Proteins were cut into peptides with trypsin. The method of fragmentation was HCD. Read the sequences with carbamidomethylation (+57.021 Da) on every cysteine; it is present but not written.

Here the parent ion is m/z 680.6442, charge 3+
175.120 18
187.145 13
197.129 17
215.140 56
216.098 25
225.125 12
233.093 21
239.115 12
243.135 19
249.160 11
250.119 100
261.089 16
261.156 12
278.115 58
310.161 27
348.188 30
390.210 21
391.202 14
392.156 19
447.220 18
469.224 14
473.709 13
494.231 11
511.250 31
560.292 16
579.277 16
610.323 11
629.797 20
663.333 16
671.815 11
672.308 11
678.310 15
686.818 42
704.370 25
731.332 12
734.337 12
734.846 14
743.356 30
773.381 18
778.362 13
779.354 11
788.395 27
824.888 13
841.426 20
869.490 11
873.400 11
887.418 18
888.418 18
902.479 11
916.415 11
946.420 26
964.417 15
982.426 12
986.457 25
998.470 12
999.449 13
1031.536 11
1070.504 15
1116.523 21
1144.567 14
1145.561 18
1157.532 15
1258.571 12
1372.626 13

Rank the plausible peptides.
NYNYLNTSNDHSNLSQR
Confidence: almost certain
Next best: none

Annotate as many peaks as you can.
175.120 y1; 216.098 NT internal; 250.119 a2; 261.089 b2-NH3; 278.115 b2; 390.210 y3; 391.202 NYL internal; 392.156 b3; 579.277 y10++; 629.797 y11++; 678.310 y12-NH3++; 686.818 y12++; 704.370 y6; 734.846 y13-NH3++; 743.356 y13++; 824.888 y14++; 841.426 y7; 873.400 y15-NH3++; 1070.504 y9; 1157.532 y10; 1258.571 y11; 1372.626 y12
Further peaks fit a co-eluting peptide: ELTQNYVYSNK (2+, m/z 679.83): 243.135 b2; 261.156 y2; 348.188 y3; 511.250 y4; 610.323 y5; 773.381 y6